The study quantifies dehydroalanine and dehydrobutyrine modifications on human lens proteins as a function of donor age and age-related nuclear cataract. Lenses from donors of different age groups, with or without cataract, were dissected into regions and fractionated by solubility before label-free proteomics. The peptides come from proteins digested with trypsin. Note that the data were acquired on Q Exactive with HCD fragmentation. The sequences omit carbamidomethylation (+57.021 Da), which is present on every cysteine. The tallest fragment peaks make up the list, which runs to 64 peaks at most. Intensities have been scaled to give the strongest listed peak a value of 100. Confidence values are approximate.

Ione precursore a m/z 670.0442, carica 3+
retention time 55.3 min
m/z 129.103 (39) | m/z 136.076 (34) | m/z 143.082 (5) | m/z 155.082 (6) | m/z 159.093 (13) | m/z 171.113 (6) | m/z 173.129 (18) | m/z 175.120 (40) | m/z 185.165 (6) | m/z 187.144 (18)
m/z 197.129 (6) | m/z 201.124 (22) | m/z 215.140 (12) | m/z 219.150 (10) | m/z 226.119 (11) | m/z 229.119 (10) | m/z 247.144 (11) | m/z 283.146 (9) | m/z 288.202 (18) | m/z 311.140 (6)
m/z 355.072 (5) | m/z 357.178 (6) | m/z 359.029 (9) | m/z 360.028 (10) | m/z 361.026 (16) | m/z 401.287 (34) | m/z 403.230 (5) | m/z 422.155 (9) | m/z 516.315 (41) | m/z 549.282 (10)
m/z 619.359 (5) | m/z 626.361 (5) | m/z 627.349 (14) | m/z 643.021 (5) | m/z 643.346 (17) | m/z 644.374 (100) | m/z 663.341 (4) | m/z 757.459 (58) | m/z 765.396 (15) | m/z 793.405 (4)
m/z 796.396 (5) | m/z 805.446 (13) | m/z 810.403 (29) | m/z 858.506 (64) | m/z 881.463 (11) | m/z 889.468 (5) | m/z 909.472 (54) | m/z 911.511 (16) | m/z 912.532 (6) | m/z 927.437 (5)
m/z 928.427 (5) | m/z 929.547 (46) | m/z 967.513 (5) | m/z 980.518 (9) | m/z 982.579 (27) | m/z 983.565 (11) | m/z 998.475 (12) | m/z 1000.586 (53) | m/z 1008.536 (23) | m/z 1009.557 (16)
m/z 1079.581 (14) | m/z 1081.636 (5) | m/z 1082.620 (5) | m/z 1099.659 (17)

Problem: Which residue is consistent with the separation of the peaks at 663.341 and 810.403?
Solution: A gap of 147.062 fits phenylalanine (F), residue mass 147.068.

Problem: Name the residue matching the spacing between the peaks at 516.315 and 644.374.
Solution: Subtraction gives 128.059, which matches the residue mass of glutamine (Q) (128.059).

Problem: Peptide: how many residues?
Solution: Residues: 17.

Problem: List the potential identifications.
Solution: LKQ[+0.9840]EYFVVAATLQDIIR - 0.90

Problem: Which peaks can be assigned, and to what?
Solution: y5 at 644.374; y7 at 858.506; y6 at 757.459; b7 at 909.472; y9 at 1000.586; y8 at 929.547; y4 at 516.315; y1 at 175.120; y3 at 401.287; imm. Y at 136.076; b6 at 810.403; y9-H2O at 982.579; b8 at 1008.536; DI-CO internal at 201.124; TL-CO internal at 187.144; y2 at 288.202; y10 at 1099.659; b9 at 1079.581; y5-NH3 at 627.349; TL internal at 215.140; y9-NH3 at 983.565; FV internal at 247.144; FV-CO internal at 219.150; DI internal at 229.119; YF-CO internal at 283.146; Q[+0.9840]EY internal at 422.155; VA internal at 171.113; TL-H2O internal at 197.129; LQD internal at 357.178; YF internal at 311.140; y8-NH3 at 912.532; AA internal at 143.082; y10-NH3 at 1082.620; y10-H2O at 1081.636; y5-H2O at 626.361; b5 at 663.341

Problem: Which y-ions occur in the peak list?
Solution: y1, y2, y3, y4, y5, y6, y7, y8, y9 and y10.